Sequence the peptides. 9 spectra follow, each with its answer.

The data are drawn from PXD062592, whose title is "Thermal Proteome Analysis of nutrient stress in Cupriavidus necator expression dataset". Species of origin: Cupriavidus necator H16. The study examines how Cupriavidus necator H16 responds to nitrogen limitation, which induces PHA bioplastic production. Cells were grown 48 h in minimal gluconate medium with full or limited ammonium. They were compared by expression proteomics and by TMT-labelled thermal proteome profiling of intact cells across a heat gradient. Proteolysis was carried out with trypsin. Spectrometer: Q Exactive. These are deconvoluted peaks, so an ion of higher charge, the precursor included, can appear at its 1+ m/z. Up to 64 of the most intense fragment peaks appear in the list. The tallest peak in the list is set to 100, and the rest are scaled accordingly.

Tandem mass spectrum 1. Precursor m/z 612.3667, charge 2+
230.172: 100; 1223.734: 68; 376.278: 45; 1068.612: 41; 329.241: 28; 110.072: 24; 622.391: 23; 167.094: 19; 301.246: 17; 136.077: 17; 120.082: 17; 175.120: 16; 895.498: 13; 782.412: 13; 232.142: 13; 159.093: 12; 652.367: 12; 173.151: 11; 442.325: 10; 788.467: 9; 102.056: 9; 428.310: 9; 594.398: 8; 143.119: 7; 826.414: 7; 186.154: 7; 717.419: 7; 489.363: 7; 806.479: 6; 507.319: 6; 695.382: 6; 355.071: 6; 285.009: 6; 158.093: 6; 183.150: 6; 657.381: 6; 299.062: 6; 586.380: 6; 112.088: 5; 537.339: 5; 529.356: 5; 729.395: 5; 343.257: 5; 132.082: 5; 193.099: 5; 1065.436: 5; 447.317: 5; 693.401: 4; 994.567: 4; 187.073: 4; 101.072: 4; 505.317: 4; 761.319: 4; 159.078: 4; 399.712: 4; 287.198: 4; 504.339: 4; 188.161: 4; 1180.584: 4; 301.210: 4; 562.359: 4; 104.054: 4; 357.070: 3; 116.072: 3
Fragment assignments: y1 +K[TMT6plex] 376.278 | y2 +M 507.319 | y4 +GM 695.382 | y5 +S 782.412 | y6 +I 895.498 | b1 +[TMT6plex]-V 329.241 | b2 +I 442.325 | b3 +S 529.356 | b4 +G 586.380 | b5 +M 717.419 | a1 301.246 | prec 1223.734 | imm(M) 104.054 | intact tag 230.172
Proposed peptide: [TMT6plex]-VISGMMK[TMT6plex] (prob. 99%)

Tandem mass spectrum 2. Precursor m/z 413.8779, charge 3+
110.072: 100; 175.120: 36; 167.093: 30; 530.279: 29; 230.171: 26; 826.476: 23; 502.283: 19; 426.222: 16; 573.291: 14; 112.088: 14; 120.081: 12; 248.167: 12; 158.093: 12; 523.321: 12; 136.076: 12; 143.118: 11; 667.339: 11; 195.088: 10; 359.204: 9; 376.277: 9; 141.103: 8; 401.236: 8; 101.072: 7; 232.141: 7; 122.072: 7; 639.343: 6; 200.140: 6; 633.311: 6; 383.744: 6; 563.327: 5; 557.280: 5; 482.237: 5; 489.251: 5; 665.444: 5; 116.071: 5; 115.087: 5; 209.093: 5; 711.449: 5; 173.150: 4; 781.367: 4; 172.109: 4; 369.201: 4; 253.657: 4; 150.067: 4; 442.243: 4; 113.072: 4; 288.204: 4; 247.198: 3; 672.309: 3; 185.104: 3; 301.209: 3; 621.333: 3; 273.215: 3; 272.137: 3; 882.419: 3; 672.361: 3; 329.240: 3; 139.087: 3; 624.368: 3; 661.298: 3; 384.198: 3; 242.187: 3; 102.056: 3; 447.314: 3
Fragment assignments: y1 +R 175.120 | y2 +G 232.141 | y3 +H 369.201 | y3++ 185.104 | y4 +G 426.222 | y5 +F 573.291 | b3 +[TMT6plex]-GGG 401.236 | b4 +E 530.279 | b5 +H 667.339 | y1-NH3 158.093 | a4 502.283 | a5 639.343 | internal GH-CO 167.093 | internal GH 195.088 | imm(E) 102.056 | imm(H) 110.072 | imm(R-NH3) 112.088 | imm(F) 120.081 | intact tag 230.171
Proposed peptide: [TMT6plex]-GGGEHFGHGR (prob. 99%)

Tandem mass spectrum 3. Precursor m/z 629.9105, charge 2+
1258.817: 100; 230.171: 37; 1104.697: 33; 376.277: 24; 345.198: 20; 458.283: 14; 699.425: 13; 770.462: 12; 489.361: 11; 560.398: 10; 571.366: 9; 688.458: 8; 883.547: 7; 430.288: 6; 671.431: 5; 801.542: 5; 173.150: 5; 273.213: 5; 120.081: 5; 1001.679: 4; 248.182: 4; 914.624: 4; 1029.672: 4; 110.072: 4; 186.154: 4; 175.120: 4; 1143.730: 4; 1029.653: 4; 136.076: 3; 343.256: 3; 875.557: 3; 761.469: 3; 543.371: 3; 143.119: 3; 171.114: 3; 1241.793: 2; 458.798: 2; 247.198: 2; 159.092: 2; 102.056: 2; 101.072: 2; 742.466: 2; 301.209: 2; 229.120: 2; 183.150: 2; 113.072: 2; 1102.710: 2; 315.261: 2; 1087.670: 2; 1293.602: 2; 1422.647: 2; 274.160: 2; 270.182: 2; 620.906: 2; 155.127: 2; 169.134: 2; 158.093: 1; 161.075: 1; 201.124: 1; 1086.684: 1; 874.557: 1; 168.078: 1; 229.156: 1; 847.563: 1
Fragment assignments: y1 +K[TMT6plex] 376.277 | y2 +I 489.361 | y3 +A 560.398 | y4 +Q 688.458 | y5 +L 801.542 | y6 +L 914.624 | b1 +[TMT6plex]-D 345.198 | b2 +L 458.283 | b3 +L 571.366 | b4 +Q 699.425 | b5 +A 770.462 | b6 +I 883.547 | y4-NH3 671.431 | a2 430.288 | a3 543.371 | a5 742.466 | prec-H2O++ 620.906 | prec 1258.817 | imm(Q) 101.072 | intact tag 230.171
Proposed peptide: [TMT6plex]-DLLQAIK[TMT6plex] (prob. 99%)

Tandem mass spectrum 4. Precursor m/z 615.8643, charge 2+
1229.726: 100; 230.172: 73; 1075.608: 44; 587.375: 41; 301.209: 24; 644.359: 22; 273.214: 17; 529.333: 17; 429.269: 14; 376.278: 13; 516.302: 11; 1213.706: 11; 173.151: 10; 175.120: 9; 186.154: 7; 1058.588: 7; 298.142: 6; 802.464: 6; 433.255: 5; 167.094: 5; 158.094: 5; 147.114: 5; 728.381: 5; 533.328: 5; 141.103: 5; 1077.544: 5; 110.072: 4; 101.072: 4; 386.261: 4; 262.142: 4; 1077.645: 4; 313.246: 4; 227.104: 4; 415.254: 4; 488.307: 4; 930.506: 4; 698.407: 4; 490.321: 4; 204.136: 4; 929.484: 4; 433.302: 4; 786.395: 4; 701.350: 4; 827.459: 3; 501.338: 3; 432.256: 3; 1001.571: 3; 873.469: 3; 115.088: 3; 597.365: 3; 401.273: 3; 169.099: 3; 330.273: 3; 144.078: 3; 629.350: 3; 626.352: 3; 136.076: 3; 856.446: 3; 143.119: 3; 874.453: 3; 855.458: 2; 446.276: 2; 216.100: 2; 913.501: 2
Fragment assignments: y1 +K[TMT6plex] 376.278 | y2 +N 490.321 | y3 +P 587.375 | y5 +SQ 802.464 | b1 +[TMT6plex]-A 301.209 | b2 +Q 429.269 | b3 +S 516.302 | b4 +Q 644.359 | b6 +PN 855.458 | y4-NH3 698.407 | y6-NH3 913.501 | b4-H2O 626.352 | a1 273.214 | a2 401.273 | a3 488.307 | a6 827.459 | imm(Q) 101.072 | intact tag 230.172
Proposed peptide: [TMT6plex]-AQSQPNK[TMT6plex] (prob. 99%)

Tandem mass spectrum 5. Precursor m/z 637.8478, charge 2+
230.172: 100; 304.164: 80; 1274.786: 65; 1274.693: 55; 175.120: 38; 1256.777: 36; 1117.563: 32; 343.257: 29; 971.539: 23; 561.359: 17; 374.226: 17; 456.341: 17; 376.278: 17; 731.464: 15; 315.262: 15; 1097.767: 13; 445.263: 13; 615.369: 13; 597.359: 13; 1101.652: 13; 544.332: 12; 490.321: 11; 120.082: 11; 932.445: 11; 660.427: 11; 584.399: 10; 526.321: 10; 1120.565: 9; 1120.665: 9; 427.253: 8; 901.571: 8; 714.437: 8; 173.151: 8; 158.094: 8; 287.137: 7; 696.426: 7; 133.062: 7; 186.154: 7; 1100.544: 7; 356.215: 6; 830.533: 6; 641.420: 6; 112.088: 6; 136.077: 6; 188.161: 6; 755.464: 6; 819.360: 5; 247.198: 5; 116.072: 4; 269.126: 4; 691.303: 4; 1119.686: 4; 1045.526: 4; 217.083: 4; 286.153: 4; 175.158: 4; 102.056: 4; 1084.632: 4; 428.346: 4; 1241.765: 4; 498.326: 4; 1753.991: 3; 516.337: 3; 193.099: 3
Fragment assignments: y1 +R 175.120 | y2 +E 304.164 | y6 691.303 | y7 +Q 819.360 | y8 +I 932.445 | b1 +[TMT6plex]-L 343.257 | b2 +I 456.341 | b3 +Q 584.399 | b4 +G 641.420 | b5 +N 755.464 | b7 +TD 971.539 | y1-NH3 158.094 | y2-H2O 286.153 | y2-NH3 287.137 | a1 315.262 | a2 428.346 | prec 1274.693 | imm(E) 102.056 | imm(R-NH3) 112.088 | intact tag 230.172
Proposed peptide: [TMT6plex]-LIQGNTDER (prob. 99%)

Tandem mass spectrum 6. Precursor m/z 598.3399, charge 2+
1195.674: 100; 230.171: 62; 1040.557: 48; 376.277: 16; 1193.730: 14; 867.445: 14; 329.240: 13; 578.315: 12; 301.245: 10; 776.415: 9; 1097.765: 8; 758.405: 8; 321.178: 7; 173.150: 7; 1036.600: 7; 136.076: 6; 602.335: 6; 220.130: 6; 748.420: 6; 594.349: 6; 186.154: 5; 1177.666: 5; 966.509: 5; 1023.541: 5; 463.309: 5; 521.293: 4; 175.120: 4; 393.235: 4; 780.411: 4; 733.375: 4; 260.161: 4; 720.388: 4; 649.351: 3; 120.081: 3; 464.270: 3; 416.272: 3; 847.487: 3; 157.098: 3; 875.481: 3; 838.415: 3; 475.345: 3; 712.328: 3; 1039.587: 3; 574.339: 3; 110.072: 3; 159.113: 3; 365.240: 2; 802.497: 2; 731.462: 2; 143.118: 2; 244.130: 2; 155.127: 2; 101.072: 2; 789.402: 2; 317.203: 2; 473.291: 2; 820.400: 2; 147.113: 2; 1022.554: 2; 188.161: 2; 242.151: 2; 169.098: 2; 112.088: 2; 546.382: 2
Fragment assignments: y1 +K[TMT6plex] 376.277 | y2 +S 463.309 | y3 +M 594.349 | y5 +GE 780.411 | y6 +S 867.445 | b1 +[TMT6plex]-V 329.240 | b2 +S 416.272 | b3 +G 473.291 | b4 +E 602.335 | b5 +M 733.375 | b6 +S 820.400 | a1 301.245 | a4 574.339 | prec 1195.674 | intact tag 230.171
Proposed peptide: [TMT6plex]-VSGEMSK[TMT6plex] (prob. 99%)

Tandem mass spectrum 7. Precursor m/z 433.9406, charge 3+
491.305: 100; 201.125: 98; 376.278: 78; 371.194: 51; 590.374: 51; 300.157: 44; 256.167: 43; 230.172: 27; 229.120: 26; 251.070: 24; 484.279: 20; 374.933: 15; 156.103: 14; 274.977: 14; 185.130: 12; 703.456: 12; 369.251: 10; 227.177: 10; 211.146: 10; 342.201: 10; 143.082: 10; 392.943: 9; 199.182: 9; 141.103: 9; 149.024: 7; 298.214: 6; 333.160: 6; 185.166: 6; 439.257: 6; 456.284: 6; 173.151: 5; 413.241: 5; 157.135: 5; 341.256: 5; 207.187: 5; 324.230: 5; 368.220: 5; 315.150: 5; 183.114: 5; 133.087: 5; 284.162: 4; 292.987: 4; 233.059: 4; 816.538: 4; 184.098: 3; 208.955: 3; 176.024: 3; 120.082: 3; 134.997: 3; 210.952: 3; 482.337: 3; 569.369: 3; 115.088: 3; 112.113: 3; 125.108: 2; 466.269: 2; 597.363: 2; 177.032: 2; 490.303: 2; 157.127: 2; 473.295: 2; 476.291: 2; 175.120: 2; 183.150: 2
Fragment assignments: y1 +K[TMT6plex] 376.278 | y2 +D 491.305 | y3 +V 590.374 | y4 +L 703.456 | y5 +L 816.538 | b2 +DI 229.120 | b3 +A 300.157 | b4 +A 371.194 | b5 +L 484.279 | b6 +L 597.363 | y2-H2O 473.295 | b5-H2O 466.269 | a2 201.125 | a5 456.284 | a6 569.369 | internal AA-CO 115.088 | internal AA 143.082 | internal IA-CO 157.135 | internal IA 185.130 | internal LL-CO 199.182 | internal LL 227.177 | internal IAA 256.167 | internal ALL 298.214 | internal IAAL 369.251 | intact tag 230.172
Proposed peptide: DIAALLLVDK[TMT6plex] (prob. 99%)

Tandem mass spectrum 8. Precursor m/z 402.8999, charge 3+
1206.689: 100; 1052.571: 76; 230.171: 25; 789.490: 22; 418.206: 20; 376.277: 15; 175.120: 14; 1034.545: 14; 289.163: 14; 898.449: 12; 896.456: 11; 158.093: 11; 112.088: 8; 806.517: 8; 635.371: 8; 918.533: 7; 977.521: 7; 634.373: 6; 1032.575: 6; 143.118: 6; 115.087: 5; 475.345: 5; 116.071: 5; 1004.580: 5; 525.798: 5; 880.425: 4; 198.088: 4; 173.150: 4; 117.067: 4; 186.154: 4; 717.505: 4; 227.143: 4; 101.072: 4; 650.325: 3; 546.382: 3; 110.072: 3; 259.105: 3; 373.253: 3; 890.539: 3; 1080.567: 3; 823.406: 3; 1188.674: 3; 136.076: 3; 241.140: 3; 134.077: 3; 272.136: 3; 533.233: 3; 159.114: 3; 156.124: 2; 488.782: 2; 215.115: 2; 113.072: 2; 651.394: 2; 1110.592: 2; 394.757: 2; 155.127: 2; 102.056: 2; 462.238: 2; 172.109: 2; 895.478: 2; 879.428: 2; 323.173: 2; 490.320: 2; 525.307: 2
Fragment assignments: y1 +R 175.120 | y3 +GG 289.163 | y4 +E 418.206 | y5 +D 533.233 | b3 +[TMT6plex]-SK[TMT6plex]D 789.490 | b4 +E 918.533 | b6 +GG 1032.575 | y1-NH3 158.093 | y2-NH3 215.115 | y3-NH3 272.136 | a4 890.539 | a6 1004.580 | prec 1206.689 | imm(E) 102.056 | imm(R-NH3) 112.088 | intact tag 230.171
Proposed peptide: [TMT6plex]-SK[TMT6plex]DEGGR (prob. 95%)

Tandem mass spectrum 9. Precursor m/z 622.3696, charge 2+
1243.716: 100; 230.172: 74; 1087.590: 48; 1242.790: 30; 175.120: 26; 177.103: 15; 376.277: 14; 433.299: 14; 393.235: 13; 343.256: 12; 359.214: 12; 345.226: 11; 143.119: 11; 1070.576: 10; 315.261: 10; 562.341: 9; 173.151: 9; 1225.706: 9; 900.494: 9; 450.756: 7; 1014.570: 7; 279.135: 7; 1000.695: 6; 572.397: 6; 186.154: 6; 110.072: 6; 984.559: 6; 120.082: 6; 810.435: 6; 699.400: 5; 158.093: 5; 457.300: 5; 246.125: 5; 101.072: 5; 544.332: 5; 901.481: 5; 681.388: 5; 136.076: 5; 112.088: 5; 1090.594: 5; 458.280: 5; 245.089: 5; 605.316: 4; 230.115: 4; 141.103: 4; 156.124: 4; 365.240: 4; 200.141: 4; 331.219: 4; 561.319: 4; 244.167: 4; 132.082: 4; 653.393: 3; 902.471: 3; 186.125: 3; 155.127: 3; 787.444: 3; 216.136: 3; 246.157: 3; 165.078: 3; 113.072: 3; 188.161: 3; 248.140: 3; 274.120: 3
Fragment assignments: y1 +K[TMT6plex] 376.277 | y2 +G 433.299 | y3 +E 562.341 | y4 +H 699.400 | b1 +[TMT6plex]-I 343.256 | b2 +N 457.300 | b3 +S 544.332 | b4 +H 681.388 | b5 +E 810.435 | a1 315.261 | a4 653.393 | imm(H) 110.072 | intact tag 230.172
Proposed peptide: [TMT6plex]-INSHEGK[TMT6plex] picked at isotope +1 (prob. 85%) / anything else (prob. 15%)